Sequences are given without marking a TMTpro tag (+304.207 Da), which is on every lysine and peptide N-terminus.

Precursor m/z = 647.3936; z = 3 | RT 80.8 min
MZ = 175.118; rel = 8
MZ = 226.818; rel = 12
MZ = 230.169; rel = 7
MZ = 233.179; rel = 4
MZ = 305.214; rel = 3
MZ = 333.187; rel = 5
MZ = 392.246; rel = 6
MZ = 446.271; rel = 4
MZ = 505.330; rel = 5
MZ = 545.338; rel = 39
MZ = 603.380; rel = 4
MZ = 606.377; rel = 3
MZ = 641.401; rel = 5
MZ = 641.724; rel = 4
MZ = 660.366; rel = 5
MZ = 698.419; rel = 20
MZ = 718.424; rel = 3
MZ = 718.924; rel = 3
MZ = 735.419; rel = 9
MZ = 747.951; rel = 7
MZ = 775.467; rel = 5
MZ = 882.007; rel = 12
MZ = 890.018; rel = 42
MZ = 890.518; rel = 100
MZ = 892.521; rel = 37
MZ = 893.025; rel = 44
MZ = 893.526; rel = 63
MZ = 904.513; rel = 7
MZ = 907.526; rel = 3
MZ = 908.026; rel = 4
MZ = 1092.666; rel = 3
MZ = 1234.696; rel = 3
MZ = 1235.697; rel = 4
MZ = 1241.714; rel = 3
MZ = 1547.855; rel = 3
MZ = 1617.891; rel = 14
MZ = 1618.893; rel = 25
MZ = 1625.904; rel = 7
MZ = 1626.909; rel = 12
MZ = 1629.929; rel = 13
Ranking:
1. SLTEIKDVLASR	firm, 99%
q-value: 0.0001; Measured neutral mass: 1939.159 Da; Order not fixed by the main ion series: A10-S11
Labelled peaks: 175.118 [y1], 333.187 [y3], 446.271 [y4], 545.338 [y5], 660.366 [y6], 1092.666 [y7], 603.380 [y8^2], 718.424 [y10^2], 392.246 [b1], 505.330 [b2], 606.377 [b3], 735.419 [b4], 698.419 [b7^2], 747.951 [b8^2], 305.214 [whole tag], 718.924 [y10^2+i]

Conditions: Digestion: trypsin. Acquisition instrument: Orbitrap Fusion Lumos.